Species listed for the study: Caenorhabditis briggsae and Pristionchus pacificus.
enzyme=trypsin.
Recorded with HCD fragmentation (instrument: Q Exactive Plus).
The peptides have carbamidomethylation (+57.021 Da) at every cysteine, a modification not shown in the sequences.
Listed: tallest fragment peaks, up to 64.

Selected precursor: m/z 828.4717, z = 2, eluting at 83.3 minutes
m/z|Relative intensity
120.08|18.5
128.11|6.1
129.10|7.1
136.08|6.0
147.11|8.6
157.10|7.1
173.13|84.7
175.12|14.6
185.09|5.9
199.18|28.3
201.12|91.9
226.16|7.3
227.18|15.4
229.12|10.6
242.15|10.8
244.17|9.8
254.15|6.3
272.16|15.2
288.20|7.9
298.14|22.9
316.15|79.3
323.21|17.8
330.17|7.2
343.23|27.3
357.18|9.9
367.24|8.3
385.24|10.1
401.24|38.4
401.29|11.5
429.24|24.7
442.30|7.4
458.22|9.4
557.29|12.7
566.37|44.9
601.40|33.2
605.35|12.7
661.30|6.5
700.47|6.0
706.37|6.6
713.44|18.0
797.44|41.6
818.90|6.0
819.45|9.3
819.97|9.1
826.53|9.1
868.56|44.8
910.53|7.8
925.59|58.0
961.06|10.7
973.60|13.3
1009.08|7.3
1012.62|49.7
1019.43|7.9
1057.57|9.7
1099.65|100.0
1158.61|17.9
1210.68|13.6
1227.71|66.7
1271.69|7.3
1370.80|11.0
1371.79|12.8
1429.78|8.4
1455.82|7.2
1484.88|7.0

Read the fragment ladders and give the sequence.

Precursor (2+) at m/z 828.4717: neutral mass 1654.929 Da.

In the y series, reading runs from the C-terminus and begins at water plus a proton (19.018):
y1 175.12: +156.10 = R
y2 288.20: +113.08 = L/I
y3 401.29: +113.09 = L/I
y5 601.40: +200.11 = a gap that could be L/I + S, or T + V
y6 700.47: +99.07 = V
y8 868.56: +168.09 = a gap that could be A + P
y9 925.59: +57.03 = G
y10 1012.62: +87.03 = S
y11 1099.65: +87.03 = S
y12 1227.71: +128.06 = Q
y14 1455.82: +228.11 = a gap that could be D + L/I, or E + V, or M + P
What remains between the final y ion and the whole peptide (MH+)? 200.12 = a gap that could be L/I + S, or T + V

b series read N-terminus first; origin at a proton (1.007):
b2 201.12: +200.11 = a gap that could be L/I + S, or T + V
b3 316.15: +115.03 = D
b4 429.24: +113.09 = L/I
b5 557.29: +128.05 = Q

From these steps alone: [200.11]DLQSSG[168.09]V[200.11]LLR. Read L as L or I.

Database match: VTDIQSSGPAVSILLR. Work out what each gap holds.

VT accounts for the 200.11 gap (calc. 200.116).
PA accounts for the 168.09 gap (calc. 168.090).
SI accounts for the 200.11 gap (calc. 200.116).
Whole peptide: calculated 1654.925 Da, measured 1654.929.

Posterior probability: 0.99
Labelled peaks:
- y11, 1099.65
- b2, 201.12
- a2, 173.13
- b3, 316.15
- y12, 1227.71
- y9, 925.59
- y10, 1012.62
- y8, 868.56
- a4, 401.24
- y5, 601.40
- int IL-CO, 199.18
- b4, 429.24
- b3-H2O, 298.14
- int IL, 227.18
- y1, 175.12
- y12-NH3, 1210.68
- y12-H2O(2+), 605.35
- b5, 557.29
- y3, 401.29
- int IQ, 242.15
- int DI, 229.12
- int DIQ, 357.18
- int TDIQ, 458.22
- y2, 288.20
- y14, 1455.82
- int TDI, 330.17
- y6, 700.47